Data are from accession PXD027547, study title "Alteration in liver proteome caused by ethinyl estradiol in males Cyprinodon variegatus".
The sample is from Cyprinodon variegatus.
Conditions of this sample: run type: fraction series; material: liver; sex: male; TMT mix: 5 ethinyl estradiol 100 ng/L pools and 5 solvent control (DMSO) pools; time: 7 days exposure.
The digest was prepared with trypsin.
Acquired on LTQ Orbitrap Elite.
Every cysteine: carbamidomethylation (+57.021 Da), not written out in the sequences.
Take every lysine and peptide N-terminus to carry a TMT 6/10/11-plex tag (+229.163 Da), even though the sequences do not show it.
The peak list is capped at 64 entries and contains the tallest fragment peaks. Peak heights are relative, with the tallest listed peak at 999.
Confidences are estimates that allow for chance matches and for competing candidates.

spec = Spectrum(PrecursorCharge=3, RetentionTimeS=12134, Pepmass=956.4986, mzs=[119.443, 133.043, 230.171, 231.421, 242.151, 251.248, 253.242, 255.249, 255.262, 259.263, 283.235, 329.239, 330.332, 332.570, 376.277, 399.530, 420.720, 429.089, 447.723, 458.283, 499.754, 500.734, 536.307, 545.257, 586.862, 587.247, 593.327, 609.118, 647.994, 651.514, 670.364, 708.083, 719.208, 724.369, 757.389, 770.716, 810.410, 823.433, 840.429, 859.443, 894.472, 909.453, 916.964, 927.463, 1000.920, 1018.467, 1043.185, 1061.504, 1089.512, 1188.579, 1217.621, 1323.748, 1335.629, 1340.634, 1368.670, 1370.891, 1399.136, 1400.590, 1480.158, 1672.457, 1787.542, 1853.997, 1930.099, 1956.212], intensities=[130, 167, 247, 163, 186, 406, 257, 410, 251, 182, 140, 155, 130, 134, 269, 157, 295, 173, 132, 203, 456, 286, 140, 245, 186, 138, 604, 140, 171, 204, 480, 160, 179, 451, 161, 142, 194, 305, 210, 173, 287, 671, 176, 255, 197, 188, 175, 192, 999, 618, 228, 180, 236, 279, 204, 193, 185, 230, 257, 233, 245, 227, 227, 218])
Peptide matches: {"VEPDSTCAVFGLGAVGLAAVMGCK": "99%"}
Precursor error: -2.0 ppm; Cleavages seen: 14 of 23; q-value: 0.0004; Source protein: Alcohol dehydrogenase 1-like (A0A3Q2GMK4); Precursor neutral mass: 2866.474 Da; Stretches of unproven order: P3-D4, T6-C7, G11-A18
Annotation: 1089.512 is b8, 1188.579 is b9, 593.327 is y3, 670.364 is b4, 724.369 is y4, 823.433 is y5, 894.472 is y6, 376.277 is y1, 230.171 is intact tag, 1335.629 is b10, 840.429 is b6-18, 458.283 is b2, 1018.467 is b7, 242.151 is int. LGA, 133.043 is Imm-C(cam), 757.389 is b5, 329.239 is b1, 536.307 is y2